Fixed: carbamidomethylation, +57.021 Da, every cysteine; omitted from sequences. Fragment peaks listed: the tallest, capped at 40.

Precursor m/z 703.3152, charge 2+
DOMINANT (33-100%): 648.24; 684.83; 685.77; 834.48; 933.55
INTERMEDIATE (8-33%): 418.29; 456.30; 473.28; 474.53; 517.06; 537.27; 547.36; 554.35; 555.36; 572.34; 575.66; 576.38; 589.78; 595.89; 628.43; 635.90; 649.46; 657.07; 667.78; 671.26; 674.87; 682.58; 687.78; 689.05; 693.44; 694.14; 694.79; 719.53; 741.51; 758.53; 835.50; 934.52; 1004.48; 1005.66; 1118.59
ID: DTANAVDATQ[Deamidated]DAGR [near certain]
Calculated monoisotopic mass: 1404.6117 Da
Bond coverage: 8 of 13
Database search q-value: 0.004
Order not fixed by the main ion series: D1-A3, D11-R14
Annotated peaks: y4 = 418.29, y5 = 547.36, y6 = 648.24, y7 = 719.53, y8 = 834.48, y9 = 933.55, y10 = 1004.48, y11 = 1118.59, b5 = 473.28, b6 = 572.34, b8 = 758.53, b5-NH3 = 456.30, b6-H2O = 554.35, y8 iso1 = 835.50, y9 iso1 = 934.52, y10 iso1 = 1005.66

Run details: Peptides were produced with trypsin as the protease. Instrument | LTQ Orbitrap Elite. MS2 resolution: low (0.5 m/z tolerance).